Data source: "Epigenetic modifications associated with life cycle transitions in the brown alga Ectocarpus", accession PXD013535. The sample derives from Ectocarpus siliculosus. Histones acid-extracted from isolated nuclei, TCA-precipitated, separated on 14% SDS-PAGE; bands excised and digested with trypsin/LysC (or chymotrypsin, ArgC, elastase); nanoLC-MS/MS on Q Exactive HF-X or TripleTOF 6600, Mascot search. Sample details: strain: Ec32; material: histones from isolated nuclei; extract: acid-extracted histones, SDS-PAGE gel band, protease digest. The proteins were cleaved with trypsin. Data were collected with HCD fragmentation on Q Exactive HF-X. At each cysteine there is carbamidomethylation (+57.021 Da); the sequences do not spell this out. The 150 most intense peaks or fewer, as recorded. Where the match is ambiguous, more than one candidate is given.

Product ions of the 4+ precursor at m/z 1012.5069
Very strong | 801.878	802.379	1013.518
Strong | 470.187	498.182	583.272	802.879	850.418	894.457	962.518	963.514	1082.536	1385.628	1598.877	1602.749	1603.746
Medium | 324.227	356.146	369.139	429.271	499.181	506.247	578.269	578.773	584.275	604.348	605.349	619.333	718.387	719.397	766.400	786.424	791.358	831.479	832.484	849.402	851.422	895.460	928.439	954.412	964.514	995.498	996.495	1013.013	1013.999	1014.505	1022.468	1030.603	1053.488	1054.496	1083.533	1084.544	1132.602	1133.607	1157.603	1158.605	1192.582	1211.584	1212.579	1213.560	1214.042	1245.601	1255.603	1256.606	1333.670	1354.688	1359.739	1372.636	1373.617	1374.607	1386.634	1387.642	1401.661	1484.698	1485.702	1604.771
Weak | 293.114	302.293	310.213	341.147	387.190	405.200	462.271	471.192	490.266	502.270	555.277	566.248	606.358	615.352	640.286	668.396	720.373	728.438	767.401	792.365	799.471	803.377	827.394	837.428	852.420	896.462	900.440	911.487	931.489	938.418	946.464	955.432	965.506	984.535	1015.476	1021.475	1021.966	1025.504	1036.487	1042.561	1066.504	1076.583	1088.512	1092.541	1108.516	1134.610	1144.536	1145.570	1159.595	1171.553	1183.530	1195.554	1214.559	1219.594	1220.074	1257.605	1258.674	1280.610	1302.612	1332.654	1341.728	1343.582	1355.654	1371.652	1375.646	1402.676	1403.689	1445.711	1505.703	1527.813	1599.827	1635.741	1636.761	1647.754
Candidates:
1. GVIGYTEEPLVSTDFISDSRSSIFDAGAGIMLNPNFVK 60%
Assignments:
m/z 604.348: y5
m/z 718.387: y6
m/z 831.479: y7
m/z 962.518: y8
m/z 1132.602: y10
m/z 1599.827: y30²⁺
m/z 490.266: b5
m/z 849.402: b8
m/z 946.464: b9
m/z 1158.605: b11
m/z 1211.584: y23-NH3²⁺
m/z 928.439: b9-H2O
m/z 462.271: a5
m/z 605.349: y5 iso1
m/z 832.484: y7 iso1
m/z 963.514: y8 iso1
m/z 964.514: y8 iso2
m/z 1133.607: y10 iso1
m/z 1134.610: y10 iso2